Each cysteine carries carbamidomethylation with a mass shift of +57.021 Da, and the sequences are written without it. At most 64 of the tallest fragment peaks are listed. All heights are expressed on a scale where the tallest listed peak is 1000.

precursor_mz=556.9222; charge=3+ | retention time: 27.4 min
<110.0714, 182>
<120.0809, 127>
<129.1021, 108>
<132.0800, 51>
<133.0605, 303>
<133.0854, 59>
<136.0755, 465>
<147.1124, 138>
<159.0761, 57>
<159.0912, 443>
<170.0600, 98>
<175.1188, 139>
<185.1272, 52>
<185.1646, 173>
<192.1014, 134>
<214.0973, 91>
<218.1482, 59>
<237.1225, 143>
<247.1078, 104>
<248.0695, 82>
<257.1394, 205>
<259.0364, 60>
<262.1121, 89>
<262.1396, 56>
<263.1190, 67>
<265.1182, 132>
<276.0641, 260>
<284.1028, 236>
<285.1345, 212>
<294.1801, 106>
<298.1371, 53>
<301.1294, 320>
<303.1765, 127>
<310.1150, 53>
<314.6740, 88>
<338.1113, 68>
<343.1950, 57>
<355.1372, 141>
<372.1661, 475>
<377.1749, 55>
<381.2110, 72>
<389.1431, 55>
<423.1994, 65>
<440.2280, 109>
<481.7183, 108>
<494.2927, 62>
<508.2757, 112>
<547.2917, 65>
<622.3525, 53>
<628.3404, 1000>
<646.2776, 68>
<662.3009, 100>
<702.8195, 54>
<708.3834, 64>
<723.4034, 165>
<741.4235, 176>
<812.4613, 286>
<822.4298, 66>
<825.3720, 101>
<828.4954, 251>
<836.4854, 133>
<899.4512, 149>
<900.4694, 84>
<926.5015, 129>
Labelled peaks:
110.0714 imm(H)
136.0755 imm(Y)
175.1188 y1
237.1225 a2
247.1078 b2-H2O
265.1182 b2
377.1749 y3
481.7183 y8++
646.2776 y11++
662.3009 y6
702.8195 y12++
825.3720 y7
Candidate: YTIDDVHYVADSDR
Reliability: 99%
Could also be: none close
Calculated monoisotopic mass: 1667.7427 Da; Mass error: +1.2 ppm; Backbone bonds with an ion: 7 of 13; Precursor neutral mass: 1667.745 Da; Residues the ladder does not order: Y1-T2, D4-V6, V9-D11, S12-D13
Another precursor seems to contribute: WNALPVEQR (2+), giving b2 301.1294, y2 303.1765, b3 372.1661, y5 628.3404, y6 741.4235, y7 812.4613, y8 926.5015

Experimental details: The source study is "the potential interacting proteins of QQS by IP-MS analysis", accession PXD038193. Organism of origin: Arabidopsis thaliana. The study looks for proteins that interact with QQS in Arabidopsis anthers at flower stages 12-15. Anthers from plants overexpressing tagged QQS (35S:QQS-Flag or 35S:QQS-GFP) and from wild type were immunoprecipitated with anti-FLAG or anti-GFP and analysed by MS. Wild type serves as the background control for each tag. Recorded for this sample: material: anthers; time: flower stage 12-15; genotype: QQS overexpression (35S:QQS-Flag); extract: anti-FLAG immunoprecipitation. Digestion was done with trypsin. The peptide ions were fragmented by HCD; the mass spectrometer was LTQ.